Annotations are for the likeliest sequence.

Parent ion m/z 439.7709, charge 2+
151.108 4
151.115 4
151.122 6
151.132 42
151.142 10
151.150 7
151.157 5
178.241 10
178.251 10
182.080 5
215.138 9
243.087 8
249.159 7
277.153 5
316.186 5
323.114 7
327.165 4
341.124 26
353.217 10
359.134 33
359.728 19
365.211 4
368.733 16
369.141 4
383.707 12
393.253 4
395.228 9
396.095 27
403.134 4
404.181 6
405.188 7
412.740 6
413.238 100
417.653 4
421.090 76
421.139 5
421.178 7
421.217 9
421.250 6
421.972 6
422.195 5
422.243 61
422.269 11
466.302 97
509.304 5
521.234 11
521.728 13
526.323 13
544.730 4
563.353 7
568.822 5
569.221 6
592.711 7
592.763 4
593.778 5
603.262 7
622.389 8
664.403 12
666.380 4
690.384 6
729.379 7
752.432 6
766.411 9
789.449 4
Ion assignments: 215.14 is y2; 316.19 is y3; 413.24 is y4; 526.32 is y5; 353.22 is b4; 466.30 is b5; 563.35 is b6; 664.40 is b7; 395.23 is y4-18
Call: AAPIIPTPV
Probability: 0.99
Modifications: none
Formula: C42H71N9O11
Theoretical neutral mass: 877.5273 Da
Precursor error: -0.1 ppm
Share of listed intensity explained: 30%
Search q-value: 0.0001
Species: Homo sapiens
Order not shown by the fragments: A1-I4, P8-V9

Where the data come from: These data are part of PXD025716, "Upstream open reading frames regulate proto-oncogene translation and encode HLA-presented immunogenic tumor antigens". Sample organism: Homo sapiens. The sample: material: CD34-enriched hematopoietic progenitor cells from mobilized blood; clinical group: benign (no hematological malignancy); extract: HLA class I peptides (W6/32 immunoaffinity); method: nano-LC-MS/MS, Orbitrap Fusion Lumos, CID, positive. No protease digestion was performed before the peptides were measured. Acquired with CID fragmentation.